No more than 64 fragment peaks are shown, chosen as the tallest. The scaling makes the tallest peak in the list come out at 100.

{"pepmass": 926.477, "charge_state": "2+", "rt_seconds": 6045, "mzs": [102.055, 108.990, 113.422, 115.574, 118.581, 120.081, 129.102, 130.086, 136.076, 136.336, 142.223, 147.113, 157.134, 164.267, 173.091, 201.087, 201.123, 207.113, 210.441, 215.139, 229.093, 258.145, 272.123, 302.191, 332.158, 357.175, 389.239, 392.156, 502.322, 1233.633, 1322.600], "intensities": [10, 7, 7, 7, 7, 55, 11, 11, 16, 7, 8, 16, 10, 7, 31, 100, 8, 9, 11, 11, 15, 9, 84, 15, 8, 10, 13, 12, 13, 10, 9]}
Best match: AEALSFFNNDQLLLEK
Certainty: probable
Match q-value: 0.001
Source protein: Biotin carboxylase C-terminal domain-containing protein (PTTT1_LOCUS35139, A0A8J9SAT3)
Residues: 183-198
Protein's organism: Phaeodactylum tricornutum
Measured neutral mass: 1850.939 Da
Explained peaks: 102.055 = Imm-E, 120.081 = Imm-F, 129.102 = y1-H2O, 130.086 = y1-NH3, 147.113 = y1, 173.091 = a2, 201.087 = b2, 201.123 = internal-LS, 229.093 = internal-NN, 258.145 = y2-H2O, 272.123 = b3, 357.175 = internal-DQL, 389.239 = y3, 502.322 = y4, 1233.633 = y10

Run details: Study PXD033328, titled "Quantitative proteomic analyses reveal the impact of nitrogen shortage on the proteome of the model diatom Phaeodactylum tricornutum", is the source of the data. The analysed material came from Phaeodactylum tricornutum. 20 µg protein stacked in NuPAGE gel, in-gel trypsin digestion, tip-based strong cation exchange into 4 fractions, C18 desalting; nanoLC (Reprosil C18, 140 min gradient) on Q Exactive HF, data-dependent MS/MS. Sample conditions: strain: Pt1 CCMP2561; material: cells; time: 7 days. Proteins were cut into peptides with trypsin. Precursors were fragmented using HCD; instrument: Q Exactive HF.